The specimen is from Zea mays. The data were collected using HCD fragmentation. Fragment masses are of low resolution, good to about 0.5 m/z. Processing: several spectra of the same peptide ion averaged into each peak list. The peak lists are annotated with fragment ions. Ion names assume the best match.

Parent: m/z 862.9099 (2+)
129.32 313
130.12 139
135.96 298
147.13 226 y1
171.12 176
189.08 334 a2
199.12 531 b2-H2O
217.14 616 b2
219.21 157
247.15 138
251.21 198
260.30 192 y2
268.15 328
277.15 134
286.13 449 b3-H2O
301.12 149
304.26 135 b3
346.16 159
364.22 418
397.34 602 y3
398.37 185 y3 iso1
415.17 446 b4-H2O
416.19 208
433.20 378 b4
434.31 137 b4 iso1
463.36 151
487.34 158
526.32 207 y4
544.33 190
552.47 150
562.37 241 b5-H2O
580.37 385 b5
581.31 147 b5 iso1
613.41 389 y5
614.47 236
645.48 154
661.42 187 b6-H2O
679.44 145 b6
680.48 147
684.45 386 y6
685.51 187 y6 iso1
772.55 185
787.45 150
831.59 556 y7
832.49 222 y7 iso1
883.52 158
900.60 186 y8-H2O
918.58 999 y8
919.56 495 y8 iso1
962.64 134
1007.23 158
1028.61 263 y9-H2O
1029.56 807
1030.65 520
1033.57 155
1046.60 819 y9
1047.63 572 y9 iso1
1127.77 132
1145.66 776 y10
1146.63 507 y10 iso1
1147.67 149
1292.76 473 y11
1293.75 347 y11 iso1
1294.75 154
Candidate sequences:
1. DTSEFVQSFASEHLK (almost certain, 99%)
Formula: C76H113N19O27
Calculated mass: 1723.8053 Da
Explained intensity: 65%
Bonds covered: 13 of 14
Residues whose order the peaks leave open: D1-T2